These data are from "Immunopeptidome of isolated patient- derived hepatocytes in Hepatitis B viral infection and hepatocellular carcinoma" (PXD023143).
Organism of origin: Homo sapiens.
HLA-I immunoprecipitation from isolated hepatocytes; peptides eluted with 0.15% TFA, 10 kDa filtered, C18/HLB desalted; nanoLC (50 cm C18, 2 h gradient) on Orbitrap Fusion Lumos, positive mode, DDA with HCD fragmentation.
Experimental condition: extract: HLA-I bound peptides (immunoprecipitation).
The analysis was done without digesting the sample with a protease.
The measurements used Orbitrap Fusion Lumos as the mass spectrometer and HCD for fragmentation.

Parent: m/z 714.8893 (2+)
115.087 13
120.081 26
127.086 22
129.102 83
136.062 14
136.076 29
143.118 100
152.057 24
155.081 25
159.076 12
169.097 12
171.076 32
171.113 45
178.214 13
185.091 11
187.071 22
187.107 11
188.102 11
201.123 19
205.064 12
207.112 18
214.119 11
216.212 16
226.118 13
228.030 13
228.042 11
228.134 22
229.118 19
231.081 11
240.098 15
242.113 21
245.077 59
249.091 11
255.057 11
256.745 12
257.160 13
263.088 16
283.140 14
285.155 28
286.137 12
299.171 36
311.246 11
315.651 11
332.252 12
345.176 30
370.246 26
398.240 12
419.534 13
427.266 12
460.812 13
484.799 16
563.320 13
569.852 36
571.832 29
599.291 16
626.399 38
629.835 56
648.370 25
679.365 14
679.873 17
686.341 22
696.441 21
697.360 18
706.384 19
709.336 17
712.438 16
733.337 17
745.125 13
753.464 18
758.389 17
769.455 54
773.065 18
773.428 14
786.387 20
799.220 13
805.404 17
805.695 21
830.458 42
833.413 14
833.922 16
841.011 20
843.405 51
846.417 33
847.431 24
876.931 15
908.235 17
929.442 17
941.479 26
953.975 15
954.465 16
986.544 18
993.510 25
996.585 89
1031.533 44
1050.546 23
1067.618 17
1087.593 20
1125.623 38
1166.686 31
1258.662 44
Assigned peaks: [(263.088, "y2 +ED"), (733.337, "y7"), (846.417, "y8 +L"), (1031.533, "y10 +GK"), (1258.662, "y13 +GGL"), (629.835, "y13(2+)"), (679.365, "y14(2+) +V"), (171.113, "b2 +AV"), (228.134, "b3 +G"), (285.155, "b4 +G"), (398.240, "b5 +L"), (696.441, "b8 +GKL"), (753.464, "b9 +G"), (996.585, "b11 +KD"), (1067.618, "b12 +A"), (1166.686, "b13 +V"), (648.370, "b14(2+) +E"), (245.077, "y2-H2O"), (143.118, "a2"), (257.160, "a4"), (370.246, "a5"), (214.119, "int. VGG"), (286.137, "int. DAV")]
Top candidate: AVGGLGKLGKDAVED, 99%
PTMs: none; Elemental formula: C61H105N17O22; Calculated monoisotopic mass: 1427.7620 Da; Precursor error: +1.4 ppm; Share of listed intensity explained: 33%; From protein: Dermcidin (DCD, P81605); Stretches of unproven order: G6-K7, K10-D11